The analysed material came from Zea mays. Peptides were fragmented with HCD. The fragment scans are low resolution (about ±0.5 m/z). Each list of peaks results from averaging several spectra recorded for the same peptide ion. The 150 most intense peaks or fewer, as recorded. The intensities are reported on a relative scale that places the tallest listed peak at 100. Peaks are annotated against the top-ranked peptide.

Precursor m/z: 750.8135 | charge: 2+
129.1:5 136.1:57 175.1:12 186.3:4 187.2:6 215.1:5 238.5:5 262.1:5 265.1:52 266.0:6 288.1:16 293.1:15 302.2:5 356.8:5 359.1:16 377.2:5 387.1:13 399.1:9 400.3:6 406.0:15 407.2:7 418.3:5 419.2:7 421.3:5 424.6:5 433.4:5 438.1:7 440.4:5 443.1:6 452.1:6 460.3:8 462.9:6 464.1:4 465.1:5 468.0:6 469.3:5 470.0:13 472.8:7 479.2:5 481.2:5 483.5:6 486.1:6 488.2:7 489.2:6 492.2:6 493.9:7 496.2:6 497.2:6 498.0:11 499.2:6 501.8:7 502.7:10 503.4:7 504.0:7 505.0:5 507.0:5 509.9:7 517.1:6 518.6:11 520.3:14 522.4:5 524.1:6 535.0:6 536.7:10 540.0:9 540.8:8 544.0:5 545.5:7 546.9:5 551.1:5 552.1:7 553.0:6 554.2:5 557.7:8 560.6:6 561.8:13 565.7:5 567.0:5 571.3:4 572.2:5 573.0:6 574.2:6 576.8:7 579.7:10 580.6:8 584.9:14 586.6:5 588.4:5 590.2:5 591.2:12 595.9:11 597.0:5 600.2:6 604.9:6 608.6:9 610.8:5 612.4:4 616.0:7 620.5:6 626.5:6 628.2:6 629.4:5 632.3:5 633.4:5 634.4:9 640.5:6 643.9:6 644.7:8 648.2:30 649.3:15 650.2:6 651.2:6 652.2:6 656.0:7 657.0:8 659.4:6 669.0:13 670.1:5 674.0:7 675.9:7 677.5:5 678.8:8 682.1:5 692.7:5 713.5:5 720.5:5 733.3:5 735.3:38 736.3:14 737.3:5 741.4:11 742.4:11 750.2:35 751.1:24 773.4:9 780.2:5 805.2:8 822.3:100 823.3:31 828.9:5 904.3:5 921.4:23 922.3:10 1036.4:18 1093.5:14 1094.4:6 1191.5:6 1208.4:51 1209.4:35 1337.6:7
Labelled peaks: 175.1 -> y1, 262.1 -> y2, 406.0 -> y4, 520.3 -> y5, 591.2 -> y6, 648.2 -> y7, 735.3 -> y8, 822.3 -> y9, 921.4 -> y10, 1036.4 -> y11, 518.6 -> y11²⁺, 1093.5 -> y12, 1208.4 -> y13, 1337.6 -> y14, 293.1 -> b2, 465.1 -> b4, 595.9 -> y13-H2O²⁺, 265.1 -> a2, 649.3 -> y7 13C, 736.3 -> y8 13C, 823.3 -> y9 13C, 922.3 -> y10 13C, 1094.4 -> y12 13C, 1209.4 -> y13 13C
Sequence: YEN[Deamidated]GDVSSGANSGSR
Chance of being right: 0.99
Alternatives: n/a
PTMs: deamidation on N3
Monoisotopic mass: 1499.6124 Da
Intensity explained: 37%